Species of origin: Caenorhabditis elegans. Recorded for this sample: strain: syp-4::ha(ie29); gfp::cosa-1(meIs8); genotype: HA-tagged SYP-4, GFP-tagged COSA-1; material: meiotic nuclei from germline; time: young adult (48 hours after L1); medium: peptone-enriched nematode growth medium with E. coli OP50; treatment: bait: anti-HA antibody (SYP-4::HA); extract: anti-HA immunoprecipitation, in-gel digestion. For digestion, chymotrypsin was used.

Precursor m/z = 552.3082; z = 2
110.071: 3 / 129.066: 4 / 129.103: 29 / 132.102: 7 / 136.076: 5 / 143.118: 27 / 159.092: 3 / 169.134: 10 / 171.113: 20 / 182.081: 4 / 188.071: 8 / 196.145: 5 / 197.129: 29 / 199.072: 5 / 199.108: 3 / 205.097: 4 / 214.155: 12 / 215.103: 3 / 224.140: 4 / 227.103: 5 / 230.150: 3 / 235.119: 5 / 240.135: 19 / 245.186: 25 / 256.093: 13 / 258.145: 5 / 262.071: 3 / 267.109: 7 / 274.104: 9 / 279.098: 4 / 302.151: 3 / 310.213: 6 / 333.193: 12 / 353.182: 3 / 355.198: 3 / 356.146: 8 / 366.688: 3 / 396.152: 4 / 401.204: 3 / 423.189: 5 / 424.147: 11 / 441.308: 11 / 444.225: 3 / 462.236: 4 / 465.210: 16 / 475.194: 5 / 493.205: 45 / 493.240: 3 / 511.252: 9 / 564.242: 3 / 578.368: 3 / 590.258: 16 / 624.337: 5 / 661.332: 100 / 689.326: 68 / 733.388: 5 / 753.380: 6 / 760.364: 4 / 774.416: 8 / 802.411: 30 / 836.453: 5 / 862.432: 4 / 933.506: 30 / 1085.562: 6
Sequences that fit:
#1 VAPEEHPVLL: very strong
Mass error: -0.4 ppm; Cleavages seen: 7 of 9; Measured neutral mass: 1102.602 Da; Specificity: one end was not made by the enzyme; Order not shown by the fragments: V1-A2
Peak labels:
ion	m/z
y1	132.10
y2	245.19
y4	441.31
y5	578.37
y7	836.45
y8	933.51
b2	171.11
b7	760.36
a2	143.12
imm. H	110.07